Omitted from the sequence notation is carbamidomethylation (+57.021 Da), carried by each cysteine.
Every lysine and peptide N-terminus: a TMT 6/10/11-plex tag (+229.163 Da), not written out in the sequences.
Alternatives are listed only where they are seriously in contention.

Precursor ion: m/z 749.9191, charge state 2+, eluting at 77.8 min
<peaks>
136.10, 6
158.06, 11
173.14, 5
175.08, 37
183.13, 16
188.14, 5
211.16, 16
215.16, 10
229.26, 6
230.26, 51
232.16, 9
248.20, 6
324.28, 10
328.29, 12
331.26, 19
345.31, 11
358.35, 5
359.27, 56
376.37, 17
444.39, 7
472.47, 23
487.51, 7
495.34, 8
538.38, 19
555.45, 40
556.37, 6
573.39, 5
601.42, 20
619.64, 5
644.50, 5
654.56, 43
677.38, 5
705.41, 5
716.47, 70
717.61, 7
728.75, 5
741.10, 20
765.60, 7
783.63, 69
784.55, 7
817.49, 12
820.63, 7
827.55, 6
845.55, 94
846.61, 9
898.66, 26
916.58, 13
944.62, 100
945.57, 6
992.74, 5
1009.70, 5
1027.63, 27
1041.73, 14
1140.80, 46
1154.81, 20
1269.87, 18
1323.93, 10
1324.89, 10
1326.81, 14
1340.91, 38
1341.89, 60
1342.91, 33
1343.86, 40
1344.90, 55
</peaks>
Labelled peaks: 175.08 = y1 +R | 232.16 = y2 +G | 345.31 = y3 +L | 555.45 = y5 +PI | 654.56 = y6 +V | 783.63 = y7 +E | 898.66 = y8 +D | 1027.63 = y9 +E | 1140.80 = y10 +L | 359.27 = b1 +E | 472.47 = b2 +L | 601.42 = b3 +E | 716.47 = b4 +D | 845.55 = b5 +E | 944.62 = b6 +V | 1041.73 = b7 +P | 1154.81 = b8 +I | 1324.89 = b10 +LG | 215.16 = y2-NH3 | 328.29 = y3-NH3 | 538.38 = y5-NH3 | 765.60 = y7-H2O | 1009.70 = y9-H2O | 827.55 = b5-H2O | 331.26 = a1 | 444.39 = a2 | 573.39 = a3 | 916.58 = a6 | 741.10 = precursor-H2O²⁺ | 556.37 = y5 M+1 | 717.61 = b4 M+1 | 784.55 = y7 M+1 | 846.61 = b5 M+1 | 945.57 = b6 M+1
Top candidate: ELEDEVPILGR (confidence 0.99)
Modified residues: only the fixed ones | Chemical formula: C63[13C]4H112N15[15N]O22 | Calculated mass: 1497.8242 Da | Precursor mass error: -0.3 ppm | Intensity explained: 64% | From protein: Transport and Golgi organization protein 1 homolog (MIA3, Q5JRA6) | Neutral mass: 1497.824 Da | Residues whose order the peaks leave open: none

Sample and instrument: The biological material was derived from Homo sapiens. The enzyme used for digestion was trypsin. Fragmentation was carried out by HCD, with Orbitrap Fusion as the instrument. Fragment masses are of low resolution, good to about 0.5 m/z.